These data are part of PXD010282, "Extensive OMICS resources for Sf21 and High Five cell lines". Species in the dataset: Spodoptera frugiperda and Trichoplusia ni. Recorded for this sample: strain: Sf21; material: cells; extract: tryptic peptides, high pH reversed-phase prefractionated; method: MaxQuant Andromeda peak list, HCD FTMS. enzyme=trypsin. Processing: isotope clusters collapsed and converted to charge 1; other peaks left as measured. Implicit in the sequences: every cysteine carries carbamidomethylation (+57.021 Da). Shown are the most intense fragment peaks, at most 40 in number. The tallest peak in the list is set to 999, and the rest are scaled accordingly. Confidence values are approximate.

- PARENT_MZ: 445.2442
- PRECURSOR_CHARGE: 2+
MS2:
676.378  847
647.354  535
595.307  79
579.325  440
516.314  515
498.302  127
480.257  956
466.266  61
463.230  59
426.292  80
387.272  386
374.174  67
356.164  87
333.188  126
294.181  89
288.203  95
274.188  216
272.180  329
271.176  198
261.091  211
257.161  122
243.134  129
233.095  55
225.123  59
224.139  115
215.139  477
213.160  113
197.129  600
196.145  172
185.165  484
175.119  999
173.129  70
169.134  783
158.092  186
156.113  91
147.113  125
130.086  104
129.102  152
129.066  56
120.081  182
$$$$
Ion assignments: y1-NH3 158.092, y1 175.119, a2 215.139, b2-H2O 225.123, b2 243.134, y2-NH3 257.161, y2 274.188, b3-H2O 356.164, b3 374.174, y3 387.272, y4-H2O 498.302, y4 516.314, y5 647.354
Best candidate: ELMEIVR - 0.85; EIMEIVR - 0.15
I/L variants: identical fragment masses.
Modified residues: none; Formula: C38H68N10O12S; Monoisotopic mass: 888.4739 Da; Error: -0.0 ppm; Intensity explained: 37%; Stretches of unproven order: E1-L2